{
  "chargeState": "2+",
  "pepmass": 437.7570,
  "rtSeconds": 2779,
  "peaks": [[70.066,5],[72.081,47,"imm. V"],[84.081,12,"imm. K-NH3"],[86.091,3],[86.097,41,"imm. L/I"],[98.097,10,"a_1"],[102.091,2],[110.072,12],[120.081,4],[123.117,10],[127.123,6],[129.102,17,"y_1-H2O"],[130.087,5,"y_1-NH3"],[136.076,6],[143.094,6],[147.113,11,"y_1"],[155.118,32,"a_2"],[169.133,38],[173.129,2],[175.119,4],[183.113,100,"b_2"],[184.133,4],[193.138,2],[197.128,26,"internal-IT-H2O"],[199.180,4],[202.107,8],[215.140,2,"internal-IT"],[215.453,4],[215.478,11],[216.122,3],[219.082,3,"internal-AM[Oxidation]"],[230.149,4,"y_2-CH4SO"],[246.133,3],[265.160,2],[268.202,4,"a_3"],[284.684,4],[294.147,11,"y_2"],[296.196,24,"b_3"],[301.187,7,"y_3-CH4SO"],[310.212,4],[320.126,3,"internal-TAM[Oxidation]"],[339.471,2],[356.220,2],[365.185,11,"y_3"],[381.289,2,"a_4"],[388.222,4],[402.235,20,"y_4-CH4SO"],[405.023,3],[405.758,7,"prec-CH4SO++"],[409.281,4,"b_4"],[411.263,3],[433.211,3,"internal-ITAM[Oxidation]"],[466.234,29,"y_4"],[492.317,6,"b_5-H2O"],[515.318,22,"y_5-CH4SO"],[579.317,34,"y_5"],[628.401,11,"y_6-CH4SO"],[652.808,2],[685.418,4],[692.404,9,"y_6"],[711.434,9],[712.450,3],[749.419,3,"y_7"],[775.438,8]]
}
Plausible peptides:
1. [Delta:H(2)C(2)]-VGLITAM[Oxidation]K	0.70
Neutral mass: 873.499 Da

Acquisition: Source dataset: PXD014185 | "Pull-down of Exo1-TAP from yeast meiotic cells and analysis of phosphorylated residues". The sample under study is from Saccharomyces cerevisiae. The sample: strain: VBD2070; material: meiotic cells; genotype: ndt80 deletion, Exo1-TAP, inducible CDC5; treatment: CDC5 induction; time: 8 h 15 min in meiosis (1 h 15 min after CDC5 induction); medium: sporulation medium; extract: Exo1-TAP pull-down, excised gel band. The enzyme used for digestion was trypsin. Which instrument and fragmentation? Q Exactive HF-X and HCD.